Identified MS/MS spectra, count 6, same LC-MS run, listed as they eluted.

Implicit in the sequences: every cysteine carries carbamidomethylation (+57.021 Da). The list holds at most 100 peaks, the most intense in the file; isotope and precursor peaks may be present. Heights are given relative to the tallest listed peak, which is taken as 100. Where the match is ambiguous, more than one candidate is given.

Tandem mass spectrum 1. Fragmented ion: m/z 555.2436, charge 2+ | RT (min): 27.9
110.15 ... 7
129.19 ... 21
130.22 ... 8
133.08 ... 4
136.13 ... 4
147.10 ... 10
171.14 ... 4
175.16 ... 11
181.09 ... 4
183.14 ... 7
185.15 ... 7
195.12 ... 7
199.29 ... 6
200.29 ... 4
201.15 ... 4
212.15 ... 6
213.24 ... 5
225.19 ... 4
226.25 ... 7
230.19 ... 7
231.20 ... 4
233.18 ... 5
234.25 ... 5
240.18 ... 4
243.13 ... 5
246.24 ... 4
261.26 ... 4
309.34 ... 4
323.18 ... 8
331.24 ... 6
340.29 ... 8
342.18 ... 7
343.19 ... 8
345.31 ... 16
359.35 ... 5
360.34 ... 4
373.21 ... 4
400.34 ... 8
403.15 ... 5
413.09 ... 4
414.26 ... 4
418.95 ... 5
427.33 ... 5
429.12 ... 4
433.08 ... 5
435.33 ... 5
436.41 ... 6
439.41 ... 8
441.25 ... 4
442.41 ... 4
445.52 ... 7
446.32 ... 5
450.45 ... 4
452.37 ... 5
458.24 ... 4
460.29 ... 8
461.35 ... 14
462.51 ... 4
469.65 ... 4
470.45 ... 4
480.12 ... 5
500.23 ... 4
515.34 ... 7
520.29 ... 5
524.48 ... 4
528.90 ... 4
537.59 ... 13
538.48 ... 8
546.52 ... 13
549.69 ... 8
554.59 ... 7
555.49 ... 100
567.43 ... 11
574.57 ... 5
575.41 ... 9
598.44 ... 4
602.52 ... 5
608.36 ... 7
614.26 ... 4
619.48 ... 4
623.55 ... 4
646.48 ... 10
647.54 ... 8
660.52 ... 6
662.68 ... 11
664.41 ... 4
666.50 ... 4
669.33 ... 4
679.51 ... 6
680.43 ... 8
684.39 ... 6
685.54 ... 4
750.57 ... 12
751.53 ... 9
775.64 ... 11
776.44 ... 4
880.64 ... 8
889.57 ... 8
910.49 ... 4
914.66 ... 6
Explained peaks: 175.16 y1 +R, 461.35 y5, 608.36 y6 +F, 679.51 y7 +A, 340.29 y7^2, 750.57 y8 +A, 910.49 y9 +C, 183.14 b2-17, 342.18 b3-18, 343.19 b3-17, 414.26 b4-17, 546.52 parent-18^2, 462.51 y5 iso1
Matches:
* QACAAFGDGGR (confidence 99%)
Protein match: Xanthine dehydrogenase, C-terminal subunit (DR_A0178, Q9RYX6)
Stretches of unproven order: Q1-A2, G7-G10

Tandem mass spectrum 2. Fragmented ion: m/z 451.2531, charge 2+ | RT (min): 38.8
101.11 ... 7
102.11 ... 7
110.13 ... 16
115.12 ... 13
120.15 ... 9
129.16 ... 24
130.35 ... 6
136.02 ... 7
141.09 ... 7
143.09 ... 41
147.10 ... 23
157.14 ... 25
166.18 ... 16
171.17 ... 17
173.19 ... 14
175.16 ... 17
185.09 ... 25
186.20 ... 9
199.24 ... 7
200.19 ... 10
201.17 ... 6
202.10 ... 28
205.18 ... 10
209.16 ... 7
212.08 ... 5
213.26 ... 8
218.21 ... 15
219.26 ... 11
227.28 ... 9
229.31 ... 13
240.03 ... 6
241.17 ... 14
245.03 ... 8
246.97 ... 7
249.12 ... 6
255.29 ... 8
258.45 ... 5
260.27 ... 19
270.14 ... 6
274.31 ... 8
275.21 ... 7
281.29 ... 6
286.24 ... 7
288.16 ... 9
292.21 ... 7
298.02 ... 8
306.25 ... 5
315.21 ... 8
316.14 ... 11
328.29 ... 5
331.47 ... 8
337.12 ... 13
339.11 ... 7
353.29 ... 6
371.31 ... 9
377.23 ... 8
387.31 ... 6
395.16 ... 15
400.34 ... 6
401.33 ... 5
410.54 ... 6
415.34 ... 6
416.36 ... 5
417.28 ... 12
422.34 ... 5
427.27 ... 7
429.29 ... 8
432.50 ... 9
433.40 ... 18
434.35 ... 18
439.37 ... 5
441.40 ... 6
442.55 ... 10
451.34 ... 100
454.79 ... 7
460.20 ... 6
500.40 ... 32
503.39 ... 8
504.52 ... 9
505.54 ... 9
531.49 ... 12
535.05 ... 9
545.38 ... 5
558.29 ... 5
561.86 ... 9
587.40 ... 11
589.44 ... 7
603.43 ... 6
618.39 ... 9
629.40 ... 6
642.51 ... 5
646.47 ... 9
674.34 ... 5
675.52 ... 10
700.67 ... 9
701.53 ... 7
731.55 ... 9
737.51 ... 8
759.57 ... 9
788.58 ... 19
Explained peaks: 147.10 y1 +K, 218.21 y2 +A, 460.20 y4 +EI, 531.49 y5 +A, 646.47 y6 +D, 759.57 y7 +L, 143.09 b2 +AA, 371.31 b4 +LD, 129.16 y1-18, 200.19 y2-18, 353.29 b4-18, 737.51 b8-18, 115.12 a2
Matches:
* AALDAEIAK (confidence 90%)
Protein match: Chaperone protein ClpB (clpB, Q9RVI3)
Stretches of unproven order: E6-I7

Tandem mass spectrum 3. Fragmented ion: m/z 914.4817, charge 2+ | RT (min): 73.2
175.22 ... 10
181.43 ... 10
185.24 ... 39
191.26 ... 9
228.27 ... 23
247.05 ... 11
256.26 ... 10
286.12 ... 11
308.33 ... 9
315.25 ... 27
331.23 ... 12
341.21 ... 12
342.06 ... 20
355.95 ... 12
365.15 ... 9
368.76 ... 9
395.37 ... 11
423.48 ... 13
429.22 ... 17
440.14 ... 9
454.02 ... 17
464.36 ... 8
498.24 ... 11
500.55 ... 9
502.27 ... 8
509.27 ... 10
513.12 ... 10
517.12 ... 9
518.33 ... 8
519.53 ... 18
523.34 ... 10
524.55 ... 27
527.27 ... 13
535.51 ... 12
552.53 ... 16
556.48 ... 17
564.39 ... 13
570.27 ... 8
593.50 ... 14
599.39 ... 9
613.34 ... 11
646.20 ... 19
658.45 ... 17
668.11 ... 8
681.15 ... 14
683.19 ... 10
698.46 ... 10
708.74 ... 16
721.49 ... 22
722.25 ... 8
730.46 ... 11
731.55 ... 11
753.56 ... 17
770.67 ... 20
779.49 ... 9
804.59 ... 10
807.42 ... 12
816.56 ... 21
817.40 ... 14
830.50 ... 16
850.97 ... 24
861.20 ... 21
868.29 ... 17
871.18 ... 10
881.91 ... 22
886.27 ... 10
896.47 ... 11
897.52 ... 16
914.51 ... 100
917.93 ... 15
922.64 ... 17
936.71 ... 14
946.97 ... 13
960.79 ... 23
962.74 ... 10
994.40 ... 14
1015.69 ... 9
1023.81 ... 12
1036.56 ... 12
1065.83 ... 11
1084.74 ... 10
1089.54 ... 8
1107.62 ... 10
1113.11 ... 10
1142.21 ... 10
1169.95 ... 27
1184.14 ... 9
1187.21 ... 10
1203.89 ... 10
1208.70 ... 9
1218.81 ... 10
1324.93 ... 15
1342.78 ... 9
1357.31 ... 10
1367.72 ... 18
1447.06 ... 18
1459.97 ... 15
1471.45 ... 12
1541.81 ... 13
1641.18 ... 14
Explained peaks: 175.22 y1 +R, 646.20 y5, 816.56 y7 +IG, 960.79 y9 +GS, 1459.97 y14, 730.46 y14^2, 185.24 b2 +AL, 256.26 b3 +A, 779.49 b8-18, 1107.62 b12-18, 228.27 a3
Matches:
* ALAIQENGAGSIGQELTR (confidence 90%)
Protein match: N-acetylmuramoyl-L-alanine amidase, putative (DR_1387, Q9RUJ9)
Stretches of unproven order: A1-L2, Q5-A9, G10-S11, I12-G13, Q14-T17

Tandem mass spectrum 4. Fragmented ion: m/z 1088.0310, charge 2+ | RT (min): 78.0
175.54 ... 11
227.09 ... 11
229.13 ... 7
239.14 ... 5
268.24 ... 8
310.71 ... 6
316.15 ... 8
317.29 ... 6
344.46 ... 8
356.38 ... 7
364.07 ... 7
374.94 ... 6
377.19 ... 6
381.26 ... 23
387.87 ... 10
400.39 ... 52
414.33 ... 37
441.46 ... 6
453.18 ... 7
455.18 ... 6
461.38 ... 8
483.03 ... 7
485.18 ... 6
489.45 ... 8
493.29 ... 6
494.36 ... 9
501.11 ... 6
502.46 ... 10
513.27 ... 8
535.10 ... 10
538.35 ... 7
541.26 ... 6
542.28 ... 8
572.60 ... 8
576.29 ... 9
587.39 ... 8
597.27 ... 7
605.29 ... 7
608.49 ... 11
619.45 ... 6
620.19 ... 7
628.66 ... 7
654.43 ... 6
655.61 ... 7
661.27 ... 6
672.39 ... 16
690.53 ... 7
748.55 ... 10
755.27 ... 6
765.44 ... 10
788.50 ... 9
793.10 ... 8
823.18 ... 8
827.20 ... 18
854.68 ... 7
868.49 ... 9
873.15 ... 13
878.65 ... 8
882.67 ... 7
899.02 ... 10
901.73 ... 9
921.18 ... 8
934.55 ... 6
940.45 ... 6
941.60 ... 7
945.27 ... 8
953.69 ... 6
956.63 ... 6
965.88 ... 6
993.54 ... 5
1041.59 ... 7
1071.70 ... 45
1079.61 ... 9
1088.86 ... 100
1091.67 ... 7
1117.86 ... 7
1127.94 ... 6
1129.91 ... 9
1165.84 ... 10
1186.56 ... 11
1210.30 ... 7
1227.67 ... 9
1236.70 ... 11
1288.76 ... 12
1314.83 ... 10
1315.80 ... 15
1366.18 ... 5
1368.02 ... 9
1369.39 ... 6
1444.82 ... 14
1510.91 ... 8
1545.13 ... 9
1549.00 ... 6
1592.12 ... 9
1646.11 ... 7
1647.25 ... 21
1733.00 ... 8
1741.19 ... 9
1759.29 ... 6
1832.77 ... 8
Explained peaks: 381.26 y3 +SFK, 672.39 y5 +QY, 1071.70 y9, 1227.67 y11 +GV, 1314.83 y12 +S, 316.15 b4, 654.43 y5-18, 940.45 y8-18, 400.39 b5-17, 513.27 b6-17, 502.46 a6
Matches:
* SGNGTITTESGVLSQAQYSFK (confidence 90%)
Protein match: Osmotically inducible protein C (DR_1538, Q9RU56)
Stretches of unproven order: S1-G4, T5-E9, G11-V12, L13-A16, Q17-Y18, S19-K21

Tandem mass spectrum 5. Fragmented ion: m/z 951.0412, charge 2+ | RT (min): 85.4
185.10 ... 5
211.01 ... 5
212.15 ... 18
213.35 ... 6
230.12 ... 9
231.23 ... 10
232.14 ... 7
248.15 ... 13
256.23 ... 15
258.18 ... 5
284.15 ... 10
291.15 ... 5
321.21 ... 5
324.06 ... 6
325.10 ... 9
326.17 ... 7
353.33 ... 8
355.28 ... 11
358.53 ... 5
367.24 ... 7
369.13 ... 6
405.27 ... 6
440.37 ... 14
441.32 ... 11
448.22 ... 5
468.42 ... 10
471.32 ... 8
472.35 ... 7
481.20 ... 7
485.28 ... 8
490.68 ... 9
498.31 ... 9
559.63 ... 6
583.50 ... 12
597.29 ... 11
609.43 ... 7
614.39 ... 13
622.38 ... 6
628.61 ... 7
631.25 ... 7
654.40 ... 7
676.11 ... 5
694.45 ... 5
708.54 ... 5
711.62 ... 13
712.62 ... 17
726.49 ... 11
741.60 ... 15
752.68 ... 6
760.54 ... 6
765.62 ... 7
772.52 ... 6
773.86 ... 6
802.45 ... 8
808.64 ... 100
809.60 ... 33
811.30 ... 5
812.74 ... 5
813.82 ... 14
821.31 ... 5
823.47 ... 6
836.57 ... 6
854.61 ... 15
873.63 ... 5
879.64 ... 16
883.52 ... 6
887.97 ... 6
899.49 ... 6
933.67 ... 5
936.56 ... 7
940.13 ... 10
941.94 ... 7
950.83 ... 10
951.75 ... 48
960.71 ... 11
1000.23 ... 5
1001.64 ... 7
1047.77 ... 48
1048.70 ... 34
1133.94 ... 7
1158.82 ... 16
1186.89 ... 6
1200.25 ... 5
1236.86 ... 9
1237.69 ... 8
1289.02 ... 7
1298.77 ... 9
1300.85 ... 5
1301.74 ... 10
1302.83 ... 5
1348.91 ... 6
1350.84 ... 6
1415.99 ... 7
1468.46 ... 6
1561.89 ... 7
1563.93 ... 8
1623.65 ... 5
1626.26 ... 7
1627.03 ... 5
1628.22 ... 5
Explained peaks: 291.15 y3 +SGK, 614.39 y6 +PLL, 711.62 y7 +P, 808.64 y8 +P, 879.64 y9 +A, 1047.77 y11 +PA, 284.15 b3 +VLA, 355.28 b4 +A, 468.42 b5 +L, 597.29 b6 +E, 726.49 b7 +E, 854.61 b8 +Q, 694.45 y7-17, 1158.82 y12-17, 1415.99 y14-18, 708.54 b7-18, 836.57 b8-18, 256.23 a3, 440.37 a5 or y9^2, 809.60 y8 iso1, 1048.70 y11 iso1
Matches:
* VLAALEEQPAAPPPLLSGK (confidence 99%)
Protein match: A-adding tRNA nucleotidyltransferase (DR_1191, Q9RV39)
Stretches of unproven order: V1-A3, P9-A10, P14-L16, S17-K19

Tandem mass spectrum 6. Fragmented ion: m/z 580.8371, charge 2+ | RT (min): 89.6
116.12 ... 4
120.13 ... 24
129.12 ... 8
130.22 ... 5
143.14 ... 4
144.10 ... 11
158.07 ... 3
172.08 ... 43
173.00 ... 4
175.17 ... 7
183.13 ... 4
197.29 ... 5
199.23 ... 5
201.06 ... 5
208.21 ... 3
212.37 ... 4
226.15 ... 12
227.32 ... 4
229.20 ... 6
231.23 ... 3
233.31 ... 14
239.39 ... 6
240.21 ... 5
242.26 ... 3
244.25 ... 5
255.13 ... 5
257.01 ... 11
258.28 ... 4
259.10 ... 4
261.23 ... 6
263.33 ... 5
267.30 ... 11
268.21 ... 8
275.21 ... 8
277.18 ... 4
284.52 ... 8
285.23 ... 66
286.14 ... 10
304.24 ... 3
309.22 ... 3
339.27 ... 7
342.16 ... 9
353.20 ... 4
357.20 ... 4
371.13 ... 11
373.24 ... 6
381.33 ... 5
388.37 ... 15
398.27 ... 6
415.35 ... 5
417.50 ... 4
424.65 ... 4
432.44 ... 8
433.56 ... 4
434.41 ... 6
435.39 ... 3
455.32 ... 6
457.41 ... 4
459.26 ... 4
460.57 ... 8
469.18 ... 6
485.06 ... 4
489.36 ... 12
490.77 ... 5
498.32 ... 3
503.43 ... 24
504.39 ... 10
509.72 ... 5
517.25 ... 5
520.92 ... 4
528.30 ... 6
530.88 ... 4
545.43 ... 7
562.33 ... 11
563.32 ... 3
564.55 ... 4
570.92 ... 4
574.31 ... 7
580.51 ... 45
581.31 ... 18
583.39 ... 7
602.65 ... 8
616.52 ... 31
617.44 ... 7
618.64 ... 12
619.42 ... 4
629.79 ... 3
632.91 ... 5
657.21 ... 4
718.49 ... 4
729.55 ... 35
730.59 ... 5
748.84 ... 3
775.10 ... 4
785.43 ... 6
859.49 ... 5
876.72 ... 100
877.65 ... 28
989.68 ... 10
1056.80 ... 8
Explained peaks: 275.21 y2 +QK, 388.37 y3 +L, 503.43 y4 +D, 616.52 y5 +I, 729.55 y6 +I, 876.72 y7 +F, 989.68 y8 +I, 172.08 b2 +NG, 285.23 b3 +I, 432.44 b4 +F, 545.43 b5 +I, 258.28 y2-17, 267.30 b3-18, 415.35 b4-17, 144.10 a2, 120.13 Imm-F, 504.39 y4 iso1, 617.44 y5 iso1, 730.59 y6 iso1, 877.65 y7 iso1
Matches:
* NGIFIIDLQK (confidence 99%)
Protein match: Small ribosomal subunit protein uS2 (rpsB, Q9RU79)
Stretches of unproven order: N1-G2, Q9-K10

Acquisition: The analysed material came from Deinococcus radiodurans R1 = ATCC 13939 = DSM 20539. Sample details: strain: R1 (ATCC 13939); material: whole-cell lysate; genotype: wild type; treatment: 8-oxoG-modified RNA bait; medium: TGY; time: harvested at OD600 0.8; extract: RNA affinity pull-down eluate. The peptides come from proteins digested with trypsin. Precursors were fragmented using HCD. Fragment m/z values are accurate only to about 0.5.